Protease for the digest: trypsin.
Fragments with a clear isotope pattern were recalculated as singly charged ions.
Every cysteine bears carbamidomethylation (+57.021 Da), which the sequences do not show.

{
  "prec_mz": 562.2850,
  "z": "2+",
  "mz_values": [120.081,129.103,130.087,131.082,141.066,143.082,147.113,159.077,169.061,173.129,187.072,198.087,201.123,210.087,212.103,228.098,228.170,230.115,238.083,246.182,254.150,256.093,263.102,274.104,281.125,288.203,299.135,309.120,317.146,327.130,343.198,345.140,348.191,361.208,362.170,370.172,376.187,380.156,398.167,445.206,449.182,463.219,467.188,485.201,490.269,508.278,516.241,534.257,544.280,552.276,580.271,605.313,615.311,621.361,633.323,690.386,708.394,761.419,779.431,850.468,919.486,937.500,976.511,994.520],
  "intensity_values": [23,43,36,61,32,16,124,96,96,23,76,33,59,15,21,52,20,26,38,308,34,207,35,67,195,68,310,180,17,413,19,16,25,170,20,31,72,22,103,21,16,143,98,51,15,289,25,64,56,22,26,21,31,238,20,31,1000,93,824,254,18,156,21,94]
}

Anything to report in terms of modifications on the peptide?
No, none.

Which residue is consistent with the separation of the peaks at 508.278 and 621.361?
It works out to 113.083, which fits leucine or isoleucine (L/I) (residue mass 113.084).

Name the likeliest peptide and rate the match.
1. EGSAASLFDVK: high

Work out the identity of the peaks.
[(120.081, "immonium F"), (129.103, "y1-H2O"), (130.087, "y1-NH3"), (143.082, "internal AA"), (147.113, "y1"), (159.077, "a2"), (169.061, "b2-H2O"), (173.129, "internal SL-CO"), (187.072, "b2"), (201.123, "internal SL"), (212.103, "internal SAA-H2O"), (228.170, "y2-H2O"), (230.115, "internal SAA"), (246.182, "y2"), (256.093, "b3-H2O"), (263.102, "internal FD"), (274.104, "b3"), (317.146, "a4"), (327.130, "b4-H2O"), (343.198, "y3-H2O"), (345.140, "b4"), (348.191, "internal SLF"), (361.208, "y3"), (362.170, "internal FDV"), (376.187, "internal LFD"), (398.167, "b5-H2O"), (463.219, "internal SLFD"), (485.201, "b6-H2O"), (490.269, "y4-H2O"), (508.278, "y4"), (621.361, "y5"), (690.386, "y6-H2O"), (708.394, "y6"), (761.419, "y7-H2O"), (779.431, "y7"), (850.468, "y8"), (919.486, "y9-H2O"), (937.500, "y9"), (976.511, "y10-H2O"), (994.520, "y10")]

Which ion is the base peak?
m/z 708.394 is due to y6, that is, the last 6 residues (SLFDVK), charge 1+.

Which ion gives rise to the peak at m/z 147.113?
The ion observed at m/z 147.113 is y1. It represents the last residue (K), charge 1+.

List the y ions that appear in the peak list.
y1, y2, y3, y4, y5, y6, y7, y8, y9 and y10.